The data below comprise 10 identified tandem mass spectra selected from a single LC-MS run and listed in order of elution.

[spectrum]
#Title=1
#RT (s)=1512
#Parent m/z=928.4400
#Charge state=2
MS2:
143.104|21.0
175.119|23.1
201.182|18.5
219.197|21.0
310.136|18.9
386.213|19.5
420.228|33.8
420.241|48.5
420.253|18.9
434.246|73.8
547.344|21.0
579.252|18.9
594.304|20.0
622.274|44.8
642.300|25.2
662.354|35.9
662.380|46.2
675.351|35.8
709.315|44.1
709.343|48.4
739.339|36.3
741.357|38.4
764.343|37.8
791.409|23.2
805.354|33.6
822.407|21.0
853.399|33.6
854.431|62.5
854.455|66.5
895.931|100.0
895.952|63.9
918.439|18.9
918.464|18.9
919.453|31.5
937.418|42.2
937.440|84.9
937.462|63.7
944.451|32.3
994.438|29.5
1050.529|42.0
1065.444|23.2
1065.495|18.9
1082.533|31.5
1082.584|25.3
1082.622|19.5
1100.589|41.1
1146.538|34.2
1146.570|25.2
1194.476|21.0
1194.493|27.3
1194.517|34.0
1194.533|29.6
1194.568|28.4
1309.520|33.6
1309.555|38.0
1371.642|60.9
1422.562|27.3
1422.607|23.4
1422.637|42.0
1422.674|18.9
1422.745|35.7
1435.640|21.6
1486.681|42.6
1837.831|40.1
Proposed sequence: [iTRAQ8plex]-ELDEATESNEAMGR (very likely, 90%)
Intensity explained: 14%
Source protein: Myosin heavy chain 11 (MYH11, A0ABI7XLU1)
Protein's organism: Felis catus
Measured neutral mass: 1854.865 Da
Matched peaks: 175.119 (y1), 764.343 (y7), 994.438 (y9), 1065.444 (y10), 1194.517 (y11), 1309.520 (y12), 1422.607 (y13), 547.344 (b2), 662.354 (b3), 791.409 (b4), 1422.637 (b10)
Apparently also in the isolation window: [iTRAQ8plex]-DSSDIDLPEEM[Oxidation]QR (2+, m/z 927.94): 579.252 (y4), 594.304 (b3), 805.354 (y6), 918.439 (y7), 937.440 (b6), 1050.529 (b7), 1435.640 (y12)

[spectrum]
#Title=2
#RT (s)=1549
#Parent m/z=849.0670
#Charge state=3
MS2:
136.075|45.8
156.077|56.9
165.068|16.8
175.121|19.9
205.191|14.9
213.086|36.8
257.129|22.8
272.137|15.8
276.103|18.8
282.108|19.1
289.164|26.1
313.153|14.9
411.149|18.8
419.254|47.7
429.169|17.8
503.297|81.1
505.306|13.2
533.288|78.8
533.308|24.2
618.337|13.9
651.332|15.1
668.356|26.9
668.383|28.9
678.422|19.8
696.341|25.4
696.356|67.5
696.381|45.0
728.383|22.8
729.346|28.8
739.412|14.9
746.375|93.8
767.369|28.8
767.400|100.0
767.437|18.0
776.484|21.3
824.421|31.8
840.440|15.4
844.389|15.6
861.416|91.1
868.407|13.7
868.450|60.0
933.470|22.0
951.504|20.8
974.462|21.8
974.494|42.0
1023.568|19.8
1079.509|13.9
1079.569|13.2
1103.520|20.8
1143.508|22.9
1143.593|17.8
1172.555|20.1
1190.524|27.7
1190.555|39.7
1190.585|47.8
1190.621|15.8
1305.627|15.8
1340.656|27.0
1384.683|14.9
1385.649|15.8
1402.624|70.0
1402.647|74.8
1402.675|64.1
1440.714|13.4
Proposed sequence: [iTRAQ8plex]-NNYATM[Oxidation]QPDSEIDQDTINR (near certain, 99%)
Intensity explained: 49%
Source protein: VWFA domain-containing protein (COL6A2, A0ABI8AFK9)
Protein's organism: Felis catus
Measured neutral mass: 2544.179 Da
Matched peaks: 175.121 (y1), 289.164 (y2), 503.297 (y4), 746.375 (y6), 861.416 (y7), 974.494 (y8), 1103.520 (y9), 1190.555 (y10), 1402.647 (y12), 419.254 (b1), 533.308 (b2), 696.356 (b3), 767.400 (b4), 868.450 (b5), 272.137 (y2-NH3), 729.346 (y6-NH3), 844.389 (y7-NH3), 1172.555 (y10-H2O), 505.306 (a2), 668.356 (a3), 213.086 (int(PD)), 276.103 (int(M[Oxidation]Q)), 136.075 (Imm-Y)

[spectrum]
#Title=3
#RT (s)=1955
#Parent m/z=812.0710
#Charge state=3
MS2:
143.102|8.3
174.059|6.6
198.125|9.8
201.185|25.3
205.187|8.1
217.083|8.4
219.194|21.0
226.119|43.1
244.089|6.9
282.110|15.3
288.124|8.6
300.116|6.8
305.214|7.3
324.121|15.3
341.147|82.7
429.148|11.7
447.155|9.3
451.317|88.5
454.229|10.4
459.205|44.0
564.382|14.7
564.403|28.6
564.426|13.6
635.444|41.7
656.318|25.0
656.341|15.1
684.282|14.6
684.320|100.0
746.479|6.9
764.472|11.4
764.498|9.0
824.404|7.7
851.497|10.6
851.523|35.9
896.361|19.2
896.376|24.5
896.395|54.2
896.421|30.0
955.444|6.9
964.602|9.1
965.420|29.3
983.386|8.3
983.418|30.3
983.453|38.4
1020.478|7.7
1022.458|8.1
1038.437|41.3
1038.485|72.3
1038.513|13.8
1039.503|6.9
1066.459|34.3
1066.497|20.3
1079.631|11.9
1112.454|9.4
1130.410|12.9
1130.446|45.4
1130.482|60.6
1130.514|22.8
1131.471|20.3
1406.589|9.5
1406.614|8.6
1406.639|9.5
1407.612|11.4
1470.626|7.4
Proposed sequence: [Acetyl]-MERPQPDSM[Oxidation]PQDLSEALK[iTRAQ8plex] (near certain, 99%)
Intensity explained: 58%
Source protein: Heme oxygenase (HMOX1, A0ABI7Z282)
Protein's organism: Felis catus
Measured neutral mass: 2433.191 Da
Matched peaks: 451.317 (y1), 564.403 (y2), 635.444 (y3), 764.472 (y4), 851.523 (y5), 964.602 (y6), 1079.631 (y7), 174.059 (b1), 459.205 (b3), 684.320 (b5), 896.395 (b7), 983.418 (b8), 1130.446 (b9), 1470.626 (b12), 746.479 (y4-H2O), 965.420 (b8-H2O), 1066.459 (b9-CH4SO), 1112.454 (b9-H2O), 1406.614 (b12-CH4SO), 983.453 (b17-H2O^2), 656.318 (a5), 198.125 (int(PQ-CO)), 217.083 (int(SE)), 226.119 (int(PQ)), 341.147 (int(QPD)), 447.155 (int(PDSM[Oxidation])), 454.229 (int(PQDL)), 305.214 (cleaved tag), 1407.612 (b12-CH4SO M+1)

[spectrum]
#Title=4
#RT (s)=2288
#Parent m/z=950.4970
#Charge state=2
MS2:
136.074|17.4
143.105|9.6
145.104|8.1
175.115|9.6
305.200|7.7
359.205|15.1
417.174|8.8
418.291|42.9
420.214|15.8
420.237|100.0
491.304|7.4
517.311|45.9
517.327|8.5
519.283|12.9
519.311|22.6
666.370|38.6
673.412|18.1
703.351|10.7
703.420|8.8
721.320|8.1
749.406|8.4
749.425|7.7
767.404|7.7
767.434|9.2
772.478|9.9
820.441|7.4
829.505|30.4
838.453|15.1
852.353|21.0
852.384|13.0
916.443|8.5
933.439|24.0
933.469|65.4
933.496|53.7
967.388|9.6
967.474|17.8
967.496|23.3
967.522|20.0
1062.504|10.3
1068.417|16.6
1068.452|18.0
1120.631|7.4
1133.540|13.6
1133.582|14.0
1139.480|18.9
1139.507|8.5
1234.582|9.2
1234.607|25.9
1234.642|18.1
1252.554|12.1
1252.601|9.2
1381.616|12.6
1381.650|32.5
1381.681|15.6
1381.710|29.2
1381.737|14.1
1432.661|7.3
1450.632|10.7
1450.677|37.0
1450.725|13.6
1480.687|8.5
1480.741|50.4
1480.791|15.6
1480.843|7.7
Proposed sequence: [iTRAQ8plex]-DVFTAEPGFDATLGR (near certain, 99%)
Intensity explained: 40%
Source protein: Nucleoporin 210 (NUP210, A0ABI7XEN2)
Protein's organism: Felis catus
Measured neutral mass: 1898.979 Da
Matched peaks: 175.115 (y1), 517.311 (y5), 933.469 (y9), 1062.504 (y10), 1133.540 (y11), 1234.607 (y12), 1381.681 (y13), 1480.741 (y14), 420.237 (b1), 519.311 (b2), 666.370 (b3), 767.434 (b4), 838.453 (b5), 967.496 (b6), 916.443 (y9-NH3), 749.406 (b4-H2O), 820.441 (b5-H2O), 491.304 (a2), 417.174 (int(PGFD))

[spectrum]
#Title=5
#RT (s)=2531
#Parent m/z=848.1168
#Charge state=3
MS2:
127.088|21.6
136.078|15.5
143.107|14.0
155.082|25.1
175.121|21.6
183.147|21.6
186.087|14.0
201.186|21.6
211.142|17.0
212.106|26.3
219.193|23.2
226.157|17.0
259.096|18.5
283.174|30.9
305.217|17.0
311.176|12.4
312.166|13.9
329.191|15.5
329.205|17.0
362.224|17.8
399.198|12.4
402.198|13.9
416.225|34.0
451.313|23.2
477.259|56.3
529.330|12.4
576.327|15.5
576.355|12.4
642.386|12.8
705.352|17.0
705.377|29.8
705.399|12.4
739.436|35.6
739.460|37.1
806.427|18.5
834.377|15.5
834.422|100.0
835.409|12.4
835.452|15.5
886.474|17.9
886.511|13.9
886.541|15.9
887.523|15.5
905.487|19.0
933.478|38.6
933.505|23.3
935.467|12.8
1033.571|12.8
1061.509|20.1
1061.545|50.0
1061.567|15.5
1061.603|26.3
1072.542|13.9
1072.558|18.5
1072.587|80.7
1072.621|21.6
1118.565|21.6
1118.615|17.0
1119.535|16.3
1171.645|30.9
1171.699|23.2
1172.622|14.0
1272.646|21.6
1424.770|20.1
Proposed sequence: [iTRAQ8plex]-GDVEEVQGPGVVGEFPIISPGR (near certain, 99%)
Intensity explained: 50%
Source protein: F-box protein 3 (FBXO3, A0ABI7Z207)
Protein's organism: Felis catus
Measured neutral mass: 2541.329 Da
Matched peaks: 175.121 (y1), 329.191 (y3), 416.225 (y4), 642.386 (y6), 739.436 (y7), 886.511 (y8), 1072.587 (y10), 1171.645 (y11), 1424.770 (y14), 477.259 (b2), 576.327 (b3), 705.377 (b4), 834.422 (b5), 933.478 (b6), 1061.545 (b7), 1118.565 (b8), 1272.646 (b10), 312.166 (y3-NH3), 399.198 (y4-NH3), 905.487 (a6), 155.082 (int(GP)), 183.147 (int(PI-CO)), 186.087 (int(QG)), 211.142 (int(PI))

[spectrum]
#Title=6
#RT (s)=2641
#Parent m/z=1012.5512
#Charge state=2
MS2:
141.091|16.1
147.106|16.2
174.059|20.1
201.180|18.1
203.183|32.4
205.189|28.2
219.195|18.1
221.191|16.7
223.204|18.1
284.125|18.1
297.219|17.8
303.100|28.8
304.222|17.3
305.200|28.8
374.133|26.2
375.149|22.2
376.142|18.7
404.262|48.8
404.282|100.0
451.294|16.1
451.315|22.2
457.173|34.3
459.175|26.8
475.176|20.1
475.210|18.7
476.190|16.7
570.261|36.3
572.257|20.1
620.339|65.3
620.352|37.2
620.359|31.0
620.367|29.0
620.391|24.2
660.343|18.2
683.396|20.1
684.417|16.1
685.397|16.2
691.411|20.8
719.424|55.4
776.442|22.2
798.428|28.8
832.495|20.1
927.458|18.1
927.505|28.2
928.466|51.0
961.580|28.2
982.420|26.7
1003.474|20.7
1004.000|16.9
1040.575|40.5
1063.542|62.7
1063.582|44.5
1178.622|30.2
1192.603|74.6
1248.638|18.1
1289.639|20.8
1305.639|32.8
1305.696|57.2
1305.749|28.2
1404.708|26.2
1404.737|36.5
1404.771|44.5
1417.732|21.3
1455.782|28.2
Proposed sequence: [iTRAQ8plex]-VTDVIEGTEVQFQVR (very likely, 90%)
Intensity explained: 27%
Source protein: Titin (TTN, A0ABI8A553)
Protein's organism: Felis catus
Measured neutral mass: 2023.088 Da
Matched peaks: 776.442 (y6), 1063.542 (y9), 1192.603 (y10), 1305.696 (y11), 1404.737 (y12), 404.282 (b1), 620.352 (b3), 719.424 (b4), 832.495 (b5), 1248.638 (b9), 660.343 (y5-NH3)

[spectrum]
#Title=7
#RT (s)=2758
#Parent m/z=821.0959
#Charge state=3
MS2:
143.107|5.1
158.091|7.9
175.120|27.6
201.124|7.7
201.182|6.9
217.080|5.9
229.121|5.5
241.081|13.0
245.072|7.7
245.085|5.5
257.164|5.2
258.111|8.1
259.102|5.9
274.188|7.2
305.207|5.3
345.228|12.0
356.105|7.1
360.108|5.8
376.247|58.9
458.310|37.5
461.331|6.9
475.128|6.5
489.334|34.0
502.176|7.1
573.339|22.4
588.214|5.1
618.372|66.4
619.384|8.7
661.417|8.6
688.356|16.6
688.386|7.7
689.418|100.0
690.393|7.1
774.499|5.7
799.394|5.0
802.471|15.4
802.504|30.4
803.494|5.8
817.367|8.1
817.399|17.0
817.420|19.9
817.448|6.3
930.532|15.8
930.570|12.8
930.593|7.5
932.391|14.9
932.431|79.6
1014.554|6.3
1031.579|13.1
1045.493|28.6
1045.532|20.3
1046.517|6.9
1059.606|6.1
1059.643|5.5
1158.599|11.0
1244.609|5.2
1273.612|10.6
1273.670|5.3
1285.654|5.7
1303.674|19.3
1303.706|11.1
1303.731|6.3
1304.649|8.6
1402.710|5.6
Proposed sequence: [iTRAQ8plex]-ALEALQEEDLIDEDDIAVR (near certain, 99%)
Intensity explained: 68%
Source protein: C4a anaphylatoxin (A0ABI7YU38)
Protein's organism: Felis catus
Measured neutral mass: 2460.266 Da
Matched peaks: 175.120 (y1), 274.188 (y2), 345.228 (y3), 458.310 (y4), 573.339 (y5), 688.356 (y6), 817.399 (y7), 932.431 (y8), 1045.532 (y9), 1158.599 (y10), 1273.612 (y11), 376.247 (b1), 489.334 (b2), 618.372 (b3), 689.418 (b4), 802.504 (b5), 930.570 (b6), 1059.606 (b7), 1303.674 (b9), 158.091 (y1-NH3), 257.164 (y2-NH3), 799.394 (y7-H2O), 1285.654 (b9-H2O), 461.331 (a2), 661.417 (a4), 201.124 (int(DL-CO)), 229.121 (int(DL)), 258.111 (int(QE)), 502.176 (int(QEED))

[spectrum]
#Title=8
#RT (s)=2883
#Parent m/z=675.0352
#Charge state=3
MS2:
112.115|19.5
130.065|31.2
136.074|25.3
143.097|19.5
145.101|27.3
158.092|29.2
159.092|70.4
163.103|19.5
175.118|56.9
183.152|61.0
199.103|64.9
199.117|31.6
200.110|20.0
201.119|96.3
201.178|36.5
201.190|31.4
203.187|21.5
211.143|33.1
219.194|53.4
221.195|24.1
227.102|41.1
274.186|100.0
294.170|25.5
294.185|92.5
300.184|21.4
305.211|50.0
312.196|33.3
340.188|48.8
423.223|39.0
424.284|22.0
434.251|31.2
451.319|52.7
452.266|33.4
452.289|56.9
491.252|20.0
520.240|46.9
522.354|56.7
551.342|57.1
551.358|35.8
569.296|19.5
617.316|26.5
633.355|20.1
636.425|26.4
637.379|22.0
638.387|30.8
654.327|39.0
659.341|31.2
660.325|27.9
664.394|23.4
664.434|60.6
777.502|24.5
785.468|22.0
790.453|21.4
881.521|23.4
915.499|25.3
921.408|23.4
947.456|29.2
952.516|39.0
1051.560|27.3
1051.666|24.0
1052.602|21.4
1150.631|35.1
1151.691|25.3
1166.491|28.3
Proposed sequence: [iTRAQ8plex]-FVLINWTGEGVNDVR (near certain, 99%)
Intensity explained: 25%
Measured neutral mass: 2022.084 Da
Matched peaks: 175.118 (y1), 274.186 (y2), 659.341 (y6), 452.289 (b1), 551.342 (b2), 664.434 (b3), 777.502 (b4), 158.092 (y1-NH3), 424.284 (a1), 636.425 (a3), 159.092 (Imm-W), 305.211 (cleaved tag)

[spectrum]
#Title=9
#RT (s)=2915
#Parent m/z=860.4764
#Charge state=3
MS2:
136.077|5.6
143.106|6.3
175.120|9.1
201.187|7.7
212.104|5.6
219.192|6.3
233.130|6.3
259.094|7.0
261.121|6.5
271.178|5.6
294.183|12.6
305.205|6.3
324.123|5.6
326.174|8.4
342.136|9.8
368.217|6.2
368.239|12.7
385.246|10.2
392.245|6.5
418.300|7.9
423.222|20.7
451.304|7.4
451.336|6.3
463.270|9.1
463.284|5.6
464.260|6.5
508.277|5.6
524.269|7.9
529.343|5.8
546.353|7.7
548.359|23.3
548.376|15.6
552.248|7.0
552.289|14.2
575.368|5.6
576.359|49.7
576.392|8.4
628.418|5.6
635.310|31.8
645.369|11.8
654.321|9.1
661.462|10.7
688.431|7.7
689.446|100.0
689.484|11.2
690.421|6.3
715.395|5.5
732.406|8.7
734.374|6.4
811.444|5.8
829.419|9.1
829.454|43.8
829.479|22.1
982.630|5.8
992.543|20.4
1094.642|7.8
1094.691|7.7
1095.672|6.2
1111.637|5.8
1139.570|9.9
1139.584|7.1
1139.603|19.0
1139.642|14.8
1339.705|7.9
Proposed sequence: [iTRAQ8plex]-SALIPPVEETVFYPSPYPIR (near certain, 99%)
Intensity explained: 43%
Source protein: Presenilin-associated rhomboid-like protein, mitochondrial (PARL, A0ABI7XTZ3)
Protein's organism: Felis catus
Measured neutral mass: 2578.407 Da
Matched peaks: 175.120 (y1), 645.369 (y5), 732.406 (y6), 829.454 (y7), 1139.584 (y9), 1339.705 (y11), 392.245 (b1), 463.284 (b2), 576.359 (b3), 689.446 (b4), 982.630 (b7), 271.178 (y2-NH3), 811.444 (y7-H2O), 548.376 (a3), 294.183 (int(PPV)), 326.174 (int(PVE)), 423.222 (int(PPVE)), 136.077 (Imm-Y)

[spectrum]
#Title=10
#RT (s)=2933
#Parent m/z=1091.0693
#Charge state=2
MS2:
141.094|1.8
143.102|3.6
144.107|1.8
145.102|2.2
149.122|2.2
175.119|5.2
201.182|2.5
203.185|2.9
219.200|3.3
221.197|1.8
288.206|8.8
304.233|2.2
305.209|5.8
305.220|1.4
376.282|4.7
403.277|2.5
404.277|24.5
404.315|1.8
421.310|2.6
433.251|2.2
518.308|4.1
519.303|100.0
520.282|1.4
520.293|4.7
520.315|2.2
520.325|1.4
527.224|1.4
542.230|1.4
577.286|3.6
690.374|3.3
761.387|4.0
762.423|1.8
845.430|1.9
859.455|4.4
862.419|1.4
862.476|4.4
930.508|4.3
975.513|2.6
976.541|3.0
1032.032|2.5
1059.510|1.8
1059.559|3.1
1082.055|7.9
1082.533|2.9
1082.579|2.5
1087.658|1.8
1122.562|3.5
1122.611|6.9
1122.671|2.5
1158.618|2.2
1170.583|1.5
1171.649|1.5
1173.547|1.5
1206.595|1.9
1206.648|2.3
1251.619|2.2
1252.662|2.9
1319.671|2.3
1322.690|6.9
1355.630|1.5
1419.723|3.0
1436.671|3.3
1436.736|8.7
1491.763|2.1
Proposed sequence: [iTRAQ8plex]-VDPENAEFITALC[Carbamidomethyl]ELR (near certain, 99%)
Intensity explained: 66%
Source protein: Interferon induced protein with tetratricopeptide repeats 5 (IFIT5, A0ABI7WJU7)
Protein's organism: Felis catus
Measured neutral mass: 2180.124 Da
Matched peaks: 175.119 (y1), 288.206 (y2), 577.286 (y4), 690.374 (y5), 761.387 (y6), 975.513 (y8), 1122.611 (y9), 1251.619 (y10), 1322.690 (y11), 1436.736 (y12), 404.277 (b1), 519.303 (b2), 859.455 (b5), 1059.510 (b7), 1206.595 (b8), 1319.671 (b9), 1491.763 (b11), 845.430 (y7-NH3), 376.282 (a1), 1082.055 (precursor-H2O^2), 1082.533 (precursor-NH3^2)

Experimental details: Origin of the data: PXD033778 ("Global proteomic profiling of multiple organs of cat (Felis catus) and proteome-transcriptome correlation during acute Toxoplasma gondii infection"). Sampled organism(s): Felis catus. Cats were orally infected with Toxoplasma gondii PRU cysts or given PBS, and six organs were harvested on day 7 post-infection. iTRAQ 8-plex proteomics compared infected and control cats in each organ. Conditions of this sample: time: 7 days post-infection. Proteolysis was carried out with trypsin. MS instrument: TripleTOF 5600.